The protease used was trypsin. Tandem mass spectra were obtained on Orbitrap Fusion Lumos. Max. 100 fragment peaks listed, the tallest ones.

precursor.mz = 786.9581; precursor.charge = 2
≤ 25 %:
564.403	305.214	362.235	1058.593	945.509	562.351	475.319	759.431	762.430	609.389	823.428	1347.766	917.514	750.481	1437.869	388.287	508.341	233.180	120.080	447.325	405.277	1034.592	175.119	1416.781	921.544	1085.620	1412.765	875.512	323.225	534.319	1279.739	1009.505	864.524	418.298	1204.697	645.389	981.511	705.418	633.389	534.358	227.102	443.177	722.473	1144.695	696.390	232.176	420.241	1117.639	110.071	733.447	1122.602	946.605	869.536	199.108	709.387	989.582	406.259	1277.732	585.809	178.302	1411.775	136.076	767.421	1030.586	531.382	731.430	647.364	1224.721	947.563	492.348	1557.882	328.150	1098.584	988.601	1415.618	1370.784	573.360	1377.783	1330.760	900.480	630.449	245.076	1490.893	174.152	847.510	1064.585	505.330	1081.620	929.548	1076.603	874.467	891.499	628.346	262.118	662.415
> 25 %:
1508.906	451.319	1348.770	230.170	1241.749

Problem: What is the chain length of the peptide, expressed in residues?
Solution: 8 residues in total.

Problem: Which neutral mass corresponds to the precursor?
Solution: (m/z − 1.00728) × 2 = 1571.902 Da.

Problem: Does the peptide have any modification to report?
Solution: Yes. Modification list: a TMTpro tag on the N-terminus, oxidation on M4 and a TMTpro tag on K8.

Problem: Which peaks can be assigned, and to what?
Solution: 451.319 y1 +K[TMTpro] | 564.403 y2 +L | 750.481 y3 +W | 864.524 y4 +N | 1098.584 y6 +SM[Oxidation] | 362.235 b1 +[TMTpro]-G | 475.319 b2 +L | 562.351 b3 +S | 709.387 b4 +M[Oxidation] | 823.428 b5 +N | 1009.505 b6 +W | 947.563 y5-CH4SO | 1034.592 y6-CH4SO | 645.389 b4-CH4SO | 759.431 b5-CH4SO | 945.509 b6-CH4SO | 1058.593 b7-CH4SO | 447.325 a2 | 534.358 a3 | 981.511 a6 | 305.214 cleaved tag

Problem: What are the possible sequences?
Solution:
* [TMTpro]-GLSM[Oxidation]NWLK[TMTpro], probability 99%

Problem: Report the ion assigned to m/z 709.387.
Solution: m/z 709.387 is identified as b4, representing the first 4 residues (GLSM), charge 1+.

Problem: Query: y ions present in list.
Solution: y1, y2, y3, y4 and y6.